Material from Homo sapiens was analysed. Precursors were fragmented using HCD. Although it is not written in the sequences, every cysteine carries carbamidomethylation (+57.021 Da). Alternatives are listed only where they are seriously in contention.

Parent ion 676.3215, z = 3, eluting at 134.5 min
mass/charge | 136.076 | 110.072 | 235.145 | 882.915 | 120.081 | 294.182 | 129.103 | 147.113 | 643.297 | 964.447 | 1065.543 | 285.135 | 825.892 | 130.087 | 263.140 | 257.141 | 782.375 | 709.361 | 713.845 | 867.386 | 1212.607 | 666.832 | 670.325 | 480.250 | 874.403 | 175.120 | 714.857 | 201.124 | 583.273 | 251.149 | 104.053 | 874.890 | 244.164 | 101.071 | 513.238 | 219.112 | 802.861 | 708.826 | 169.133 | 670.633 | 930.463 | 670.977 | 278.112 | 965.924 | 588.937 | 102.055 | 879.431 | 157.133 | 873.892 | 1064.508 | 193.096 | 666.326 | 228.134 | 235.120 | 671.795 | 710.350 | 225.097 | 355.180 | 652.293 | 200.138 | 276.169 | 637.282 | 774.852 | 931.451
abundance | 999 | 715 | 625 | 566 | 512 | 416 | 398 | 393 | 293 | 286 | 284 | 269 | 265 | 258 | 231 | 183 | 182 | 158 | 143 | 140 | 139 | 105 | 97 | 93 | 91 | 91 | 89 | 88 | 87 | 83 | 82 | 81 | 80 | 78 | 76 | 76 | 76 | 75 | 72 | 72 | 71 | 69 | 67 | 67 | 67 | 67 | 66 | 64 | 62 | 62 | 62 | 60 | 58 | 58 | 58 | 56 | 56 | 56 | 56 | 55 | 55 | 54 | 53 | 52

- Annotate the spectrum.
  147.113 is y1; 294.182 is y2; 480.250 is y4; 670.325 is y11²⁺; 713.845 is y12²⁺; 782.375 is y13²⁺; 825.892 is y14²⁺; 882.915 is y15²⁺; 964.447 is y16²⁺; 263.140 is b2; 652.293 is b11²⁺; 802.861 is b14²⁺; 867.386 is b15²⁺; 129.103 is y1-H2O; 130.087 is y1-NH3; 276.169 is y2-H2O; 874.403 is y15-NH3²⁺; 643.297 is b11-H2O²⁺; 235.145 is a2; 201.124 is internal SL; 225.097 is internal SH; 278.112 is internal YN; 102.055 is Imm-E; 104.053 is Imm-M; 110.072 is Imm-H; 120.081 is Imm-F; 136.076 is Imm-Y

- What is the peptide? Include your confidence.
  VYNSHSLRADCLMGEFK
Confidence: 0.99

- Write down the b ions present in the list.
  b2, b11, b14 and b15.

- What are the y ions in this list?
  y1, y2, y4, y11, y12, y13, y14, y15 and y16.

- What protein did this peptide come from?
  Myoferlin (MYOF, Q9NZM1), residues 265 to 281.

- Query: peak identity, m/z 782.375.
  The annotation at m/z 782.375 is y13²⁺, which stands for the last 13 residues (HSLRADCLMGEFK), charge 2+.